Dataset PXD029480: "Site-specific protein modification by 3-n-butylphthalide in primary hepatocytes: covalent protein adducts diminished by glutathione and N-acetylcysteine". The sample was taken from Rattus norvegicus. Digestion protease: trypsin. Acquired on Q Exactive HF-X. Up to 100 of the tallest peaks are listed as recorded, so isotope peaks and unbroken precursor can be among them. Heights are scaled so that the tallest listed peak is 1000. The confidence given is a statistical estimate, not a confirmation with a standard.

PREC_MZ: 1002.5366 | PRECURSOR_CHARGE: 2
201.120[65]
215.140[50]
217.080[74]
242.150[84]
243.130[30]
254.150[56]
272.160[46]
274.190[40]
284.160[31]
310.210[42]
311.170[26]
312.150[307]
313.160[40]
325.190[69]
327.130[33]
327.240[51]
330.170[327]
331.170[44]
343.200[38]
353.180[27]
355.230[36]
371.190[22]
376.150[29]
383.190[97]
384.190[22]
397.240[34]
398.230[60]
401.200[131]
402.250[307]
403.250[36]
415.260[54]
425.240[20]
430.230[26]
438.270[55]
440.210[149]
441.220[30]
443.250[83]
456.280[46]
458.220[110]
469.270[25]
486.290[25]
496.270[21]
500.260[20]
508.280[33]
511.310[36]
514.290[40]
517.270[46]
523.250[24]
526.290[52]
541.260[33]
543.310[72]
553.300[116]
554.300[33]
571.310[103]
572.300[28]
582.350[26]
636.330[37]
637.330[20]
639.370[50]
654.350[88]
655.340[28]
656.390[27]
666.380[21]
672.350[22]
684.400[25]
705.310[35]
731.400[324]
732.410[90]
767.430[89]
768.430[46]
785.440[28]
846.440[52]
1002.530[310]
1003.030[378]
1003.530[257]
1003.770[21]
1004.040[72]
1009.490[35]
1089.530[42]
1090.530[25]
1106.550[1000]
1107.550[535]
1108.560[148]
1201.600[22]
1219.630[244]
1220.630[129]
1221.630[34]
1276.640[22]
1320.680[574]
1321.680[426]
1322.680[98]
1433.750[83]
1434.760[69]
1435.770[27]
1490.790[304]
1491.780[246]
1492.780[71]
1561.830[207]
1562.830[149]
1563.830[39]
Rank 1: LSEIAGITLPYDTLDQVR
Conf.: 0.99
Lower-ranked matches: none close
Chemical formula: C89H146N22O30 | Error: +0.6 ppm | Matched intensity: 67% | Bond coverage: 14 of 17 | Measured neutral mass: 2003.059 Da | Cleavage: one end was not made by the enzyme
Peak identities: 274.190 (y2); 402.250 (y3); 517.270 (y4); 731.400 (y6); 846.440 (y7); 1009.490 (y8); 1106.550 (y9); 1219.630 (y10); 1320.680 (y11); 1433.750 (y12); 1490.790 (y13); 1561.830 (y14); 201.120 (b2); 330.170 (b3); 443.250 (b4); 514.290 (b5); 571.310 (b6); 684.400 (b7); 785.440 (b8); 1089.530 (y9-NH3); 1201.600 (y10-H2O); 312.150 (b3-H2O); 425.240 (b4-H2O); 496.270 (b5-H2O); 553.300 (b6-H2O); 666.380 (b7-H2O); 767.430 (b8-H2O); 486.290 (a5); 215.140 (int IT); 242.150 (int IAG); 254.150 (int GIT-H2O); 272.160 (int GIT); 343.200 (int AGIT); 376.150 (int PYD); 705.310 (int PYDTLD); 331.170 (b3 iso1); 403.250 (y3 iso1); 554.300 (b6-H2O iso1); 732.410 (y6 iso1); 768.430 (b8-H2O iso1); 1090.530 (y9-NH3 iso1); 1107.550 (y9 iso1); 1108.560 (y9 iso2); 1220.630 (y10 iso1); 1221.630 (y10 iso2); 1321.680 (y11 iso1); 1322.680 (y11 iso2); 1434.760 (y12 iso1); 1435.770 (y12 iso2); 1562.830 (y14 iso1); 1563.830 (y14 iso2)